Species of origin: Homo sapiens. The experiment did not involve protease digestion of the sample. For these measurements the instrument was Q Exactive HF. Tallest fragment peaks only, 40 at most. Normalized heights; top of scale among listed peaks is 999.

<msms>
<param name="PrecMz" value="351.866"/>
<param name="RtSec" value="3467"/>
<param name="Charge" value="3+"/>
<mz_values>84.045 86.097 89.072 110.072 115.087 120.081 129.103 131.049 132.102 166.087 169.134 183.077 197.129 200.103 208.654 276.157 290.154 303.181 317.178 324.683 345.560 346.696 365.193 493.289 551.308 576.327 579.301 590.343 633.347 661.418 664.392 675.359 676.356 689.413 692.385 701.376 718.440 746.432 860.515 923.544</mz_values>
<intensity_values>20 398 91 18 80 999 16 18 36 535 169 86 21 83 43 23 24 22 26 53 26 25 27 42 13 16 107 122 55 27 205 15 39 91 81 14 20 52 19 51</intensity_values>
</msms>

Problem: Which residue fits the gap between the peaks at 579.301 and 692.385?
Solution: The two peaks differ by 113.084; this matches leucine or isoleucine (L/I), residue mass 113.084.

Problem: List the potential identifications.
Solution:
#1 AQKNHIPVF 98%

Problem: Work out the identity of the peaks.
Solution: imm. Q-NH3 (84.045), imm. L/I (86.097), imm. H (110.072), imm. F (120.081), y1 (166.087), internal PV-CO (169.134), b2-NH3 (183.077), internal PV (197.129), b2 (200.103), b5^2 (290.154), b6^2 (346.696), internal NHI (365.193), internal KNHI (493.289), a5 (551.308), b5 (579.301), a6 (664.392), b6-NH3 (675.359), b6 (692.385)

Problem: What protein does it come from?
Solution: Deoxyhypusine synthase (DHPS, P49366), residues 224 to 232.